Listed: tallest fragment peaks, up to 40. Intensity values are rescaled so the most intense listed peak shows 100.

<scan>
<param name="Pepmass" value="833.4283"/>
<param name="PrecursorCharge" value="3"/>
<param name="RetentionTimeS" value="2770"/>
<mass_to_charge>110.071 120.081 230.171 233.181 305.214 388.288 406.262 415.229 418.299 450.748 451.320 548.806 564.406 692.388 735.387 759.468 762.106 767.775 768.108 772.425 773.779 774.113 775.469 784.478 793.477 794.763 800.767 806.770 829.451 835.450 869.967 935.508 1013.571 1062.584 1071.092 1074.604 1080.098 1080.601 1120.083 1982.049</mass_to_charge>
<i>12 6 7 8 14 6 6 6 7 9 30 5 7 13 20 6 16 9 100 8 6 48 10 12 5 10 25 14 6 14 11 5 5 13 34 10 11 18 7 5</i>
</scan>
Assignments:
mz,ion
451.32,y1+
564.41,y2+
406.26,b1+
692.39,b4+
829.45,b5+
415.23,b5++
450.75,b6++
1013.57,b7+
772.43,b12++
548.81,b8-H2O++
835.45,b14-H3PO4++
800.77,parent-H3PO4+++
110.07,imm. H
305.21,intact tag
First choice: [TMTpro]-TSAQHALTSVSRGS[Phospho]S[Phospho]LK[TMTpro]
Match confidence: 50%
Other contenders: [TMTpro]-TSAQHALT[Phospho]SVSRGSS[Phospho]LK[TMTpro], 20%; [TMTpro]-TSAQHALT[Phospho]SVS[Phospho]RGSSLK[TMTpro], 5%; [TMTpro]-TSAQHALTSVS[Phospho]RGSS[Phospho]LK[TMTpro], 5%; something else, 20%
The site of the modification is ambiguous.
Neutral mass: 2497.263 Da

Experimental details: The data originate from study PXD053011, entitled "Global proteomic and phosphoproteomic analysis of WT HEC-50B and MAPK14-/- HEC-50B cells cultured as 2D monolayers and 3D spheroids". Source organism: Homo sapiens. The sample: strain: HEC-50B; material: cells; time: 12 days culture; extract: phosphopeptides (Fe-NTA enrichment); mixed conditions: wild type and MAPK14 knockout, 2D monolayer and 3D spheroid; fraction: 2. The protease here was trypsin. Acquired on Orbitrap Exploris 480 with HCD.